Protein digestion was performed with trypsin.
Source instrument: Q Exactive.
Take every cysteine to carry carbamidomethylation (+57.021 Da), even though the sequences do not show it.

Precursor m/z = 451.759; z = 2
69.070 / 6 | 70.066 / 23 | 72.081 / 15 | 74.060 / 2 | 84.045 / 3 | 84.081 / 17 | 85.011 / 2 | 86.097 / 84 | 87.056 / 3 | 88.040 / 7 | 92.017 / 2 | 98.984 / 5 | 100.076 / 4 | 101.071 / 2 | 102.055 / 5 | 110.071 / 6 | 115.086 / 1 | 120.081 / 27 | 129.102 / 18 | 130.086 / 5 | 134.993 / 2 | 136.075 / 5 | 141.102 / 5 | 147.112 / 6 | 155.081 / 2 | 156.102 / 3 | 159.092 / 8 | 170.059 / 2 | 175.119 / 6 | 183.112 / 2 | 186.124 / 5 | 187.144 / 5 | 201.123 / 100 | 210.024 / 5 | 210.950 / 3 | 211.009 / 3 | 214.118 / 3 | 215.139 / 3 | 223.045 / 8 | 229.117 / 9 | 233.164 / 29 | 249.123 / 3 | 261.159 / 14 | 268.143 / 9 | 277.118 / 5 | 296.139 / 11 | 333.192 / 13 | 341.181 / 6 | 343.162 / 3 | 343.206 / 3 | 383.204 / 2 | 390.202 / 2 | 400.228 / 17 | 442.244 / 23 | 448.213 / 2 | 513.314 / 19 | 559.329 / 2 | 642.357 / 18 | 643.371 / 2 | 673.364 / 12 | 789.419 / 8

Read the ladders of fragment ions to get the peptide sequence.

The neutral mass of the precursor (m/z 451.759, 2+) is 901.503 Da.

y ladder as read from the C-terminus, with water plus a proton (19.018) as the base:
y1 175.119: +156.101 = R
y3 343.206: +168.087 = possibly A + P (order not shown)
y4 400.228: +57.022 = G
y5 513.314: +113.086 = L/I
y6 642.357: +129.043 = E
y7 789.419: +147.062 = F
Gap from the last y ion to MH+: 113.09 = L/I

Start at 1.007 (a proton) and follow the b series from the N-terminus:
b2 261.159: +260.152 = possibly F + L/I (order not shown)
b3 390.202: +129.043 = E

What the steps support is LFELG[168.087]R; they leave the rest open. L is written for L/I.

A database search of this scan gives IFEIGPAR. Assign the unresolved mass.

PA weighs 168.090, for the gap of 168.087.
Its calculated mass is 901.502 Da, and the precursor gives 901.503.

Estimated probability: 99%
Assignments:
  175.119 y1
  343.206 y3
  400.228 y4
  513.314 y5
  642.357 y6
  789.419 y7
  261.159 b2
  390.202 b3
  383.204 y4-NH3
  233.164 a2
  155.081 int. GP
  249.123 int. FE-CO
  277.118 int. FE
  70.066 immonium P
  84.045 immonium E-H2O
  86.097 immonium L/I
  102.055 immonium E
  120.081 immonium F